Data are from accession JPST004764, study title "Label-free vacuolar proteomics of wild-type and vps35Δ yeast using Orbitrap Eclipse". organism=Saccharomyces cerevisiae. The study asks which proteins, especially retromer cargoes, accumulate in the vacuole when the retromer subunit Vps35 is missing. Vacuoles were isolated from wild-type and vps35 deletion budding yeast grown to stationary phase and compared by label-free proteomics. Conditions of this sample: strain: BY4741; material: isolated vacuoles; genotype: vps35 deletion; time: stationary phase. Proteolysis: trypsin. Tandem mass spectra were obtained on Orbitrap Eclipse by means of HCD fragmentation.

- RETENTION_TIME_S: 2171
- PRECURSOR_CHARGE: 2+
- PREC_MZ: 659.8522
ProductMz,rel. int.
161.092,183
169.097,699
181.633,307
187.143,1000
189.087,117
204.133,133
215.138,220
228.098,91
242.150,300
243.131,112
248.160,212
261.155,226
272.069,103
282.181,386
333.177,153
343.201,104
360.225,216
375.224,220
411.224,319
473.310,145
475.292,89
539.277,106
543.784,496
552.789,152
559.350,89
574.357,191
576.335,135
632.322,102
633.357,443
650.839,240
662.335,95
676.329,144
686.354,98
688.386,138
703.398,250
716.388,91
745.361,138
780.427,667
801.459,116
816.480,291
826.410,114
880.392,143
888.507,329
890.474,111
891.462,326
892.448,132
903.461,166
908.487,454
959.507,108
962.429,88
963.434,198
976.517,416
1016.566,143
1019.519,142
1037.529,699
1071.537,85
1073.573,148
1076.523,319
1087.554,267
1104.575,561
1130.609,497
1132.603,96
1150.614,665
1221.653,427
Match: TIQC[Carbamidomethyl]LETIVNK (prob. 99%)
Theoretical neutral mass: 1317.6962 Da
Error: -4.8 ppm
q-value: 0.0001
Neutral mass: 1317.690 Da
Labelled peaks:
mz,ion
187.143,a2
215.138,b2
261.155,y2
343.201,b3
360.225,y3
473.310,y4
543.784,y9-H2O^2
552.789,y9^2
574.357,y5
650.839,precursor-H2O^2
703.398,y6
745.361,b6
816.480,y7
976.517,y8
1087.554,y9-NH3
1104.575,y9
Further peaks fit a co-eluting peptide: PALEQFGTNLTK (2+), giving b2 169.097, y2 248.160, b3 282.181, b4 411.224, y4 475.292, y5 576.335, y6 633.357, b6 686.354, y7 780.427, y8 908.487, y9 1037.529, y10 1150.614, y11 1221.653